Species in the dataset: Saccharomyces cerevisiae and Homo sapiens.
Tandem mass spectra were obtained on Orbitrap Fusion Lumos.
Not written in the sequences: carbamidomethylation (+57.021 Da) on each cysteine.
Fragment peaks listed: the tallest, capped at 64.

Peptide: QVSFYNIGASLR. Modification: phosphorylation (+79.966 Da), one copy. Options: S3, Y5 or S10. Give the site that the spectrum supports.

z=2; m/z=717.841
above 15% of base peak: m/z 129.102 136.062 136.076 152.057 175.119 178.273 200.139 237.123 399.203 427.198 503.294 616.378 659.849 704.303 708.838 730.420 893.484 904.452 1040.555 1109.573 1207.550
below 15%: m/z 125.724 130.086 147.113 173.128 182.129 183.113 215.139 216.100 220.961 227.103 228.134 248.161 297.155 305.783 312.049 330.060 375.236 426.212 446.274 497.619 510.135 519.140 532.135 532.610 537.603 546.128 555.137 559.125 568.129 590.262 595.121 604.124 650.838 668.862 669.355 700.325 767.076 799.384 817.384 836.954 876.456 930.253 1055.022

The modification must be on S3, not on Y5, to fit y8+ at 893.484 and y9+ at 1040.555. y5+ at 503.294, y7+ at 730.420 and y8+ at 893.484 can be matched with the modification on S3, but not with it on S10. Localized to S3: QVS(ph)FYNIGASLR.

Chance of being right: 99%
Assignments:
175.12 → y1+
375.24 → y3+
446.27 → y4+
503.29 → y5+
616.38 → y6+
730.42 → y7+
893.48 → y8+
1040.56 → y9+
1207.55 → y10+
228.13 → b2+
876.46 → y8-NH3+
1109.57 → y10-H3PO4+
297.16 → b3-H3PO4+
200.14 → a2+
708.84 → p-H2O++
216.10 → int(GAS)
136.08 → Imm-Y